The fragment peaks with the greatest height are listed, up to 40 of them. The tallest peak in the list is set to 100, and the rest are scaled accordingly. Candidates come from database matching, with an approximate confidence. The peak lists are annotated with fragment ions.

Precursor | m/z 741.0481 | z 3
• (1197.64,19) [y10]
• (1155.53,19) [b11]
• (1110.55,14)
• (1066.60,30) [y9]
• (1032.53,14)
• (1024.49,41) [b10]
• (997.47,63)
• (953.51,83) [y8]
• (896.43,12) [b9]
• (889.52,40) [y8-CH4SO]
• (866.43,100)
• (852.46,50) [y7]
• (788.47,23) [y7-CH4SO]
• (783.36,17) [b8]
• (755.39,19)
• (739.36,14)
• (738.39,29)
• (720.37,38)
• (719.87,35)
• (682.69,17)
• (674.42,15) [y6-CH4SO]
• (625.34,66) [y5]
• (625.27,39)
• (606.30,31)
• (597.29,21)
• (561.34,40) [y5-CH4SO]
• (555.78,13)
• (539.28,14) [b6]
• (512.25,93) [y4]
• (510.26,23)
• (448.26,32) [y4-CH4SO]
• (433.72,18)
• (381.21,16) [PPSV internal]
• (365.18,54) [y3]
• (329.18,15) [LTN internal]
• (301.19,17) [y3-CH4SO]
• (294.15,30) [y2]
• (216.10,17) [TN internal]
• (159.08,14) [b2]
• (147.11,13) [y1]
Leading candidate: ASPPSVEDLQMLTNILFAM(+15.99)K - 0.99
Modifications: oxidation on M19
Molecular formula: C98H161N23O31S2
Error: +2.4 ppm
Bonds covered: 13 of 19
Protein match: Fasciculation and elongation protein zeta-1 (FEZ1, Q99689)
Protein's organism: Homo sapiens
Order not fixed by the main ion series: A1-S2, P3-V6, E7-D8, N14-I15

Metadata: Derived from Homo sapiens. Digestion protease: trypsin. Ions fragmented via HCD.